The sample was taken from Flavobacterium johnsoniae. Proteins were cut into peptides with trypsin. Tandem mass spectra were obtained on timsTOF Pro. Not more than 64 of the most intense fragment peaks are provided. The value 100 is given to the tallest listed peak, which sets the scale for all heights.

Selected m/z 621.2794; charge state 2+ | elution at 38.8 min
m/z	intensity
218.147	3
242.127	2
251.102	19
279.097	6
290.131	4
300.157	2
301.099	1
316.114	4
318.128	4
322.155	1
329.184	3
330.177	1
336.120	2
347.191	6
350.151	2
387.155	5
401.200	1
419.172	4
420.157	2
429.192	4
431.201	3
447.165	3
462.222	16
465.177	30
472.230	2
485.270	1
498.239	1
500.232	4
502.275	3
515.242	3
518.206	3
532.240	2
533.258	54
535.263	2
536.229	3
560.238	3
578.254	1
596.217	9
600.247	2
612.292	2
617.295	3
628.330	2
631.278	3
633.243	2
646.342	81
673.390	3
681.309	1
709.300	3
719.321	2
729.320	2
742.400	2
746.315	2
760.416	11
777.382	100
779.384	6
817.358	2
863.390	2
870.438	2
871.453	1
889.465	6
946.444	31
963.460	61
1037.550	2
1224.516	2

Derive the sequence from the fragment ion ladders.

The 2+ precursor ion, m/z 621.2794, has neutral mass 1240.544 Da.

y-ion ladder, read starting at the C-terminus, from H2O plus a proton (19.018):
y2 218.147: +199.129 = a gap consistent with A + K
y3 347.191: +129.044 = E
y4 462.222: +115.031 = D
y5 533.258: +71.036 = A
y6 646.342: +113.084 = L/I
y7 777.382: +131.040 = M
y8 963.460: +186.078 = W
Last y ion to MH+: 278.09 = a gap consistent with D + Y, or F + M, or M + M(+15.99)

The b ions, taken from the N-terminus, build up from a proton (1.007):
b2 279.097: +278.090 = a gap consistent with D + Y, or F + M, or M + M(+15.99)
b3 465.177: +186.080 = W
b4 596.217: +131.040 = M
b5 709.300: +113.083 = L/I

That gives [gap 278.090]WMLADE[gap 199.129]; these steps do not settle the rest. L is written for L/I.

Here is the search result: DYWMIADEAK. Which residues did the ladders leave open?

DY weighs 278.090, for the gap of 278.090.
AK weighs 199.132, for the gap of 199.129.
Whole peptide: calculated 1240.543 Da, measured 1240.544.

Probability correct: 0.99
What each peak is: y2 +AK = 218.147; y3 +E = 347.191; y4 +D = 462.222; y5 +A = 533.258; y6 +I = 646.342; y7 +M = 777.382; y8 +W = 963.460; b2 +DY = 279.097; b3 +W = 465.177; b4 +M = 596.217; b5 +I = 709.300; y3-H2O = 329.184; y5-H2O = 515.242; y6-H2O = 628.330; y8-NH3 = 946.444; b3-H2O = 447.165; a2 = 251.102; a5 = 681.309; internal WM-CO = 290.131; internal IAD = 300.157; internal ADE = 316.114; internal WM = 318.128; internal YW-CO = 322.155; internal YW = 350.151